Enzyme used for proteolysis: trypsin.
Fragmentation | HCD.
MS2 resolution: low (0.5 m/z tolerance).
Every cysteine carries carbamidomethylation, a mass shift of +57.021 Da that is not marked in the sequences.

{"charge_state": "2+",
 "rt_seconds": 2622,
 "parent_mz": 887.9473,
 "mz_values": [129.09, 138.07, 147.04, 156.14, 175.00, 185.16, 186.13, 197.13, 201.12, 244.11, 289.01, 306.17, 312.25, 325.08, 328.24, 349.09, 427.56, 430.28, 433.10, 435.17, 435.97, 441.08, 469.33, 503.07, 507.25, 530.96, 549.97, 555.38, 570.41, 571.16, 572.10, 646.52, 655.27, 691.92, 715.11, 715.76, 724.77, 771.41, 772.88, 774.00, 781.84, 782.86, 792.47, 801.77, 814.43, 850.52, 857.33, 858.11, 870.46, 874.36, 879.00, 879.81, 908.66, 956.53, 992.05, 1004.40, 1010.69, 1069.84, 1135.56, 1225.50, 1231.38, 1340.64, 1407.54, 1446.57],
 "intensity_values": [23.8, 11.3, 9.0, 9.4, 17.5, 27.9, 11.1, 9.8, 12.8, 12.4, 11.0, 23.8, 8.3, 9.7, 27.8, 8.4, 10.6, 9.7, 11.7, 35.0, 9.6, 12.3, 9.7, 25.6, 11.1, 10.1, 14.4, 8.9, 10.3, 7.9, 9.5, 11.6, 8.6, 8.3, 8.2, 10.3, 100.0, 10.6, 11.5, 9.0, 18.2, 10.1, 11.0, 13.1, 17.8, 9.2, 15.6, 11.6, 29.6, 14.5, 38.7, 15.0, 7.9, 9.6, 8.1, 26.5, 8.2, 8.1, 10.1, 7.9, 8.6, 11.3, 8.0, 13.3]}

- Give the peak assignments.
  y1: 175.00
a2: 185.16
y2-17: 289.01
y2: 306.17
b3: 328.24
y3: 435.17
y3 isotope: 435.97
b4: 441.08
y4: 549.97
y12^2+: 724.77
b7: 771.41
y13^2+: 781.84
prec-18^2+: 879.00
b9: 956.53
y8: 1004.40
b11: 1225.50
b12: 1340.64

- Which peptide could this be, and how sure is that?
  LVDISQDNALRDEMR (very high)

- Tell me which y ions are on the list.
  y1, y2, y3, y4, y8, y12 and y13.